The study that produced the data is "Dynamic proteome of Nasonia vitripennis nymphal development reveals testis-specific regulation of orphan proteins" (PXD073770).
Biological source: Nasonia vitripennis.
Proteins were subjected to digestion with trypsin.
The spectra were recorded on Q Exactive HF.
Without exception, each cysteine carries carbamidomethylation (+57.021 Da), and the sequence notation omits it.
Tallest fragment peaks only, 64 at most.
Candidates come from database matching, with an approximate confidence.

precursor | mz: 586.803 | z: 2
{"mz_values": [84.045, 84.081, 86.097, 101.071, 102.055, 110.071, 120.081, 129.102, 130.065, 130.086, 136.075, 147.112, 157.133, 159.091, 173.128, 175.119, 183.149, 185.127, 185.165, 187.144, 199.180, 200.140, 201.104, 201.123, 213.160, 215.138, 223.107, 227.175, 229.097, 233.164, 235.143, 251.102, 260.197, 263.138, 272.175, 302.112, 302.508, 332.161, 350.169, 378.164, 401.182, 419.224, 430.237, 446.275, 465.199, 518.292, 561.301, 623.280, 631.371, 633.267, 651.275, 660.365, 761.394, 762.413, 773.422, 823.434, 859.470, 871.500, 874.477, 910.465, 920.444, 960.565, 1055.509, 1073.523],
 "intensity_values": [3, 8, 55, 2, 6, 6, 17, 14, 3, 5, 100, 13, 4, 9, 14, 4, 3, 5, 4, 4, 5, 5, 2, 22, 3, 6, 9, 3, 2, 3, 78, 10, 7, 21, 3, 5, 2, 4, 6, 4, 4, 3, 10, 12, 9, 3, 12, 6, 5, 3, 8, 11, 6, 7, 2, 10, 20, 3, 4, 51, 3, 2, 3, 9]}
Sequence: VYSYVDWIK
P(correct): 99%
Close rivals: none in contention
Modifications: none
Calculated monoisotopic mass: 1171.5914 Da
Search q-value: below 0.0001
Order not fixed by the main ion series: none
Fragment assignments: 147.11 y1 +K | 260.20 y2 +I | 446.28 y3 +W | 561.30 y4 +D | 660.37 y5 +V | 823.43 y6 +Y | 910.47 y7 +S | 1073.52 y8 +Y | 263.14 b2 +VY | 350.17 b3 +S | 129.10 y1-H2O | 130.09 y1-NH3 | 1055.51 y8-H2O | 332.16 b3-H2O | 235.14 a2 | 223.11 YS-CO internal | 251.10 YS internal | 302.11 DW internal | 378.16 YVD internal | 401.18 VDW internal | 465.20 SYVD internal | 84.08 immonium K-NH3 | 86.10 immonium L/I | 136.08 immonium Y | 159.09 immonium W